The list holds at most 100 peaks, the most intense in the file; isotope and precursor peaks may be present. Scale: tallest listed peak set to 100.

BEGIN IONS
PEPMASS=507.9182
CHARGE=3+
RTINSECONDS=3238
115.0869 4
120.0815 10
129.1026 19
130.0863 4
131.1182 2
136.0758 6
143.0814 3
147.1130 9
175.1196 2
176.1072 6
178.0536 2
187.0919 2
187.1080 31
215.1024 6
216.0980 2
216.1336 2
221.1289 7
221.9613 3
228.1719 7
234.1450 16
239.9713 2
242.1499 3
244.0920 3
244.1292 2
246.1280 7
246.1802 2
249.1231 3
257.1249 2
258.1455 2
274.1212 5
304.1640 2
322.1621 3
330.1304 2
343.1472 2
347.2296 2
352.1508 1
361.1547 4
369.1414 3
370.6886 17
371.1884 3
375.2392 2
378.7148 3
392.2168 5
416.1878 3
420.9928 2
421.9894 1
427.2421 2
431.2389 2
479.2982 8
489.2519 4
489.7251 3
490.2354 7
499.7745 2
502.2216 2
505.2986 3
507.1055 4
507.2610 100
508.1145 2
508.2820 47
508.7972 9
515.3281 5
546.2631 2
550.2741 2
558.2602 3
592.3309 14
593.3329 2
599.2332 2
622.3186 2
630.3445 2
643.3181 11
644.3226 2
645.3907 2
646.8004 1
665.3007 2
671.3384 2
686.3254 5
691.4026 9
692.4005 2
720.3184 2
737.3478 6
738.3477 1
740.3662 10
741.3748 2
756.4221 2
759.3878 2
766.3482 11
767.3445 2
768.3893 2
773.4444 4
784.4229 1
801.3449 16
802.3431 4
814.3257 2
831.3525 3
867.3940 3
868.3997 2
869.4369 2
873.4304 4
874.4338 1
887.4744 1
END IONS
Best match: DKEENSQVSLGTSK
Confidence: 99%
Competing matches: none
Elemental formula: C61H104N18O27; Theoretical neutral mass: 1520.7318 Da; Mass error: +0.6 ppm; Cleavages seen: 10 of 13; Protein: DNA topoisomerase 1 (TOP1, P04786); Neutral mass: 1520.733 Da
Ions assigned: 147.1130 (y(1)+), 234.1450 (y(2)+), 392.2168 (y(4)+), 505.2986 (y(5)+), 592.3309 (y(6)+), 691.4026 (y(7)+), 244.1292 (b(2)+), 187.0919 (b(3)++), 502.2216 (b(4)+), 352.1508 (b(6)++), 831.3525 (b(7)+), 129.1026 (y(1)-H2O+), 130.0863 (y(1)-NH3+), 599.2332 (b(5)-NH3+), 343.1472 (b(6)-H2O++), 814.3257 (b(7)-NH3+), 216.1336 (a(2)+), 593.3329 (y(6)+ iso1), 692.4005 (y(7)+ iso1)
Probably mixed in: AANEDPASIK/2 at m/z 508.26, with 143.0814 (b(2)+), 257.1249 (b(3)+), 347.2296 (y(3)+), 630.3445 (y(6)+), 759.3878 (y(7)+), 873.4304 (y(8)+)

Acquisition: Species of origin: Saccharomyces cerevisiae. Conditions of this sample: treatment: anti-FLAG pull-down (bait Xrn1-FLAG); extract: SDS-PAGE in-gel tryptic digest. The proteins were cleaved with trypsin. The mass spectrometer used was Q Exactive, with HCD as the fragmentation method.